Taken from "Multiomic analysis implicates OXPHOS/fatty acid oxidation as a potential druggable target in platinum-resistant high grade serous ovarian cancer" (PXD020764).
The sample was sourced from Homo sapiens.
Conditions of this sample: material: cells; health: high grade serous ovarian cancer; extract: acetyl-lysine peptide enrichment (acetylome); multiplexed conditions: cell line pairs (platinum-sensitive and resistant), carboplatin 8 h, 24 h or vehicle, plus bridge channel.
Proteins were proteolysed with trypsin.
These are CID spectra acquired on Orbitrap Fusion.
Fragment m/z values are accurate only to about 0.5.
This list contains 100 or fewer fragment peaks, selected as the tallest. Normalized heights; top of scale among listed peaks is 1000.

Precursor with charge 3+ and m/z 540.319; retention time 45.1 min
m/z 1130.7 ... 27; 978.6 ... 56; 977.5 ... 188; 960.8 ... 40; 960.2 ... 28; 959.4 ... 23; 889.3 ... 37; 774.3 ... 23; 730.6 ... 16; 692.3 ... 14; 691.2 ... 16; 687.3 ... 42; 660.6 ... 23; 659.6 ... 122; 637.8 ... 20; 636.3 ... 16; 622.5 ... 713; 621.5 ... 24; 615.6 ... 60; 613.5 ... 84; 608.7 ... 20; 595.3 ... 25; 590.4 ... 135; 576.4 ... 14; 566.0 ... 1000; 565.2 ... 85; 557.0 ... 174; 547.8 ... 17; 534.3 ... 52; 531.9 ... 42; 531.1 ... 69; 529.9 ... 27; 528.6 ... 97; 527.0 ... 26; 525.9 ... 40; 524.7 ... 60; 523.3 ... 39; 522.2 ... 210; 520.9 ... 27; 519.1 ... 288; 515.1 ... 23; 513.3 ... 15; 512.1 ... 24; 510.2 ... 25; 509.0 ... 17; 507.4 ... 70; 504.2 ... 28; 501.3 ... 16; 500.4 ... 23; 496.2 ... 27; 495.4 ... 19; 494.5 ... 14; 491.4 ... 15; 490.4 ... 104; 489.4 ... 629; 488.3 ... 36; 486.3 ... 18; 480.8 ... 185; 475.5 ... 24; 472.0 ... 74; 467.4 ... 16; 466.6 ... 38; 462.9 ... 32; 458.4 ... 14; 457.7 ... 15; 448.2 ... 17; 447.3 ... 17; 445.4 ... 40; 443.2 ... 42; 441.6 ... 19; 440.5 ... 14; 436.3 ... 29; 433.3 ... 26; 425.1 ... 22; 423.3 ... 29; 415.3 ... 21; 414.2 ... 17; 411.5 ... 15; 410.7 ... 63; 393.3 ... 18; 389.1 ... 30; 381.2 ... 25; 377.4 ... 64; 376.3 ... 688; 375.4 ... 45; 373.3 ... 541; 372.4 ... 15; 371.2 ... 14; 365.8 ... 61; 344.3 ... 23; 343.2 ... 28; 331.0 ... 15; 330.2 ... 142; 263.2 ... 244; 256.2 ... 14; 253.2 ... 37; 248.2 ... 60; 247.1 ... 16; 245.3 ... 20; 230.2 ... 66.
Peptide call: [TMT6plex]-ISEQSDAK[Acetyl]LK[TMT6plex] [99%]
Elemental formula: C65[13C]8H125N15[15N]2O23
Calculated mass: 1617.9343 Da
Explained intensity: 53%
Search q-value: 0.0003
From protein: ATP synthase F(1) complex subunit alpha, mitochondrial (ATP5F1A, P25705)
Residues the ladder does not order: S2-E3, Q4-D6
Ions assigned:
y3++ 330.2
b1+ 343.2
y1+ 376.3
y1+ isotope 377.4
b7++ 480.8
y2+ 489.4
y2+ isotope 490.4
y7-H2O++ or y7-NH3++ 522.2
y7++ 531.1
b8-H2O++ 557.0
b8++ 566.0
b9-H2O++ 613.5
b9++ 622.5
y3+ 659.6
y3+ isotope 660.6
b6+ 889.3
b8+ 1130.7